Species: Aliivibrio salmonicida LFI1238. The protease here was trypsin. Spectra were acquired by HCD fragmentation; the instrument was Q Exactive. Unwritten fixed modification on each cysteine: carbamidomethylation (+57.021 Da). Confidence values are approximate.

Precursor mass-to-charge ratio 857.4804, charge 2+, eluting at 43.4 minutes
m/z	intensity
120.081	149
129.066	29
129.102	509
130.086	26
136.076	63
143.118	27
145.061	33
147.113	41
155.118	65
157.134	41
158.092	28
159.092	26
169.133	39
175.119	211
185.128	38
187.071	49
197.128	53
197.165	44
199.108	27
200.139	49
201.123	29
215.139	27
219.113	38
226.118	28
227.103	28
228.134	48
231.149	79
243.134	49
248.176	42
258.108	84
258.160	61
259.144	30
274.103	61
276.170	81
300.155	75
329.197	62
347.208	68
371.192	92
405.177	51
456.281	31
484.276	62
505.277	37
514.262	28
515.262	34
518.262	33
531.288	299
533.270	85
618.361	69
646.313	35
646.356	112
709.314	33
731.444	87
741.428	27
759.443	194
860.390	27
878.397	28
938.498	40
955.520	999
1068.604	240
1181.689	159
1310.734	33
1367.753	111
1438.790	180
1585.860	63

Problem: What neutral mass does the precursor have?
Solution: The m/z less the proton mass (1.00728), all multiplied by 2, is 1712.946 Da.

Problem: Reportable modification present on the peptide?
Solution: Nope.

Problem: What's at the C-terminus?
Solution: Residue: arginine (R).

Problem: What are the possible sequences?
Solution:
- KFAGELLPVIDNLER, probability 99%

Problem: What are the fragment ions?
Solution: imm(F) = 120.081 | internal AG = 129.066 | y1-NH3 = 158.092 | internal PV-CO = 169.133 | y1 = 175.119 | internal GE = 187.071 | internal PV = 197.128 | internal NL-CO = 200.139 | internal EL-CO = 215.139 | internal FA = 219.113 | internal NL = 228.134 | internal EL = 243.134 | a2 = 248.176 | internal AGE = 258.108 | b2-H2O = 258.160 | b2-NH3 = 259.144 | b2 = 276.170 | internal GEL = 300.155 | b3-H2O = 329.197 | b3 = 347.208 | internal AGEL = 371.192 | internal FAGE = 405.177 | a5 = 505.277 | y4-NH3 = 514.262 | b5-H2O = 515.262 | y4 = 531.288 | b5 = 533.270 | a6 = 618.361 | y5 = 646.313 | b6 = 646.356 | a7 = 731.444 | b7-H2O = 741.428 | b7 = 759.443 | y8-NH3 = 938.498 | y8 = 955.520 | y9 = 1068.604 | y10 = 1181.689 | y11 = 1310.734 | y12 = 1367.753 | y13 = 1438.790 | y14 = 1585.860